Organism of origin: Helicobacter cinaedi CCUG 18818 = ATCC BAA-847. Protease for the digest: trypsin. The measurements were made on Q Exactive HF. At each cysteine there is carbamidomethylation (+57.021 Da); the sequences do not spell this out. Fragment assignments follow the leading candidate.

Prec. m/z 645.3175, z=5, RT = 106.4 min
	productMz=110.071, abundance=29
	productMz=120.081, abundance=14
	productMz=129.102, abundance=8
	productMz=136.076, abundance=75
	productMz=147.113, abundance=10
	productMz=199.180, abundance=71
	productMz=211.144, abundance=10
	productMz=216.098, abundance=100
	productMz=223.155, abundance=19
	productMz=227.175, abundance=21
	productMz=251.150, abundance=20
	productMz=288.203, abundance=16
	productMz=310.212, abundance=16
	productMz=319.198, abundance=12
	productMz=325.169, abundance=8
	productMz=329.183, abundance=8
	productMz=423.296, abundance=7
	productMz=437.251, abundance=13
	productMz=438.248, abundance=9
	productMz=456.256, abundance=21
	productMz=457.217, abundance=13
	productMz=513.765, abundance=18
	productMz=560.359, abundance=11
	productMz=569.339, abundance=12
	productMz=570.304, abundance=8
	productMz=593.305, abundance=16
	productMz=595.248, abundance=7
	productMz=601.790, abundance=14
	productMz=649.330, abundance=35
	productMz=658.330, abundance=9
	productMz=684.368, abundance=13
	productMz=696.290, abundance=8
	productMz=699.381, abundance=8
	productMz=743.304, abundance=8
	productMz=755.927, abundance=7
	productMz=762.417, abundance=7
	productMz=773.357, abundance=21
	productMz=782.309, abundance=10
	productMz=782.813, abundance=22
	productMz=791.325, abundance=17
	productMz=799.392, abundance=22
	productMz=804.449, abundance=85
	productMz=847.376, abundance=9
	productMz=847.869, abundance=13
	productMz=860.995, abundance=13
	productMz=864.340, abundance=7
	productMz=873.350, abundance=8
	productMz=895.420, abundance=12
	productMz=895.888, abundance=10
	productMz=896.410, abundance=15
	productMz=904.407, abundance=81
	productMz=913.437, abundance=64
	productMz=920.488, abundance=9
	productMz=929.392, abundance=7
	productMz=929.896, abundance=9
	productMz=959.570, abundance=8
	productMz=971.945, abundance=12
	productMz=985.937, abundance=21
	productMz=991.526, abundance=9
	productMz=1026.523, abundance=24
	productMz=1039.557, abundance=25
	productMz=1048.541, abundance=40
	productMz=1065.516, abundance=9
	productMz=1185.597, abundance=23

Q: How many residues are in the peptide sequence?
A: Peptide length = 27 residues.

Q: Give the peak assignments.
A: {"y1 +K": 147.113, "y3 +TA": 319.198, "y4 +H": 456.256, "y5 +I": 569.339, "y6 +D": 684.368, "y7 +D": 799.392, "y8 +N": 913.437, "y8(2+)": 457.217, "y9 +I": 1026.523, "y9(2+)": 513.765, "y10(2+) +I": 570.304, "b2 +LI": 227.175, "b9": 1065.516, "b10(2+) +H": 601.790, "b11(2+) +I": 658.330, "b13(2+) +DD": 773.357, "b15(2+) +FD": 904.407, "b16(2+) +Y": 985.937, "y1-H2O": 129.102, "y4-H2O": 438.248, "y8-H2O": 895.420, "y8-NH3": 896.410, "y12-H2O(2+)": 699.381, "b11-H2O(2+)": 649.330, "b15-NH3(2+)": 895.888, "a2": 199.180, "HI-CO internal": 223.155, "HI internal": 251.150, "imm. H": 110.071, "imm. F": 120.081, "imm. Y": 136.076}

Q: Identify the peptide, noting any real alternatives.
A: LIQAHNEMQHIDDFDYLIINDDIHTAK [99%]
Likely co-fragmented peptide: TNIPLVLHGASAIPDYVR (3+, m/z 646.03): b2 216.098, b3 329.183, y3 437.251, y6 762.417, y8 920.488, y9 991.526, y10 1048.541, y11 1185.597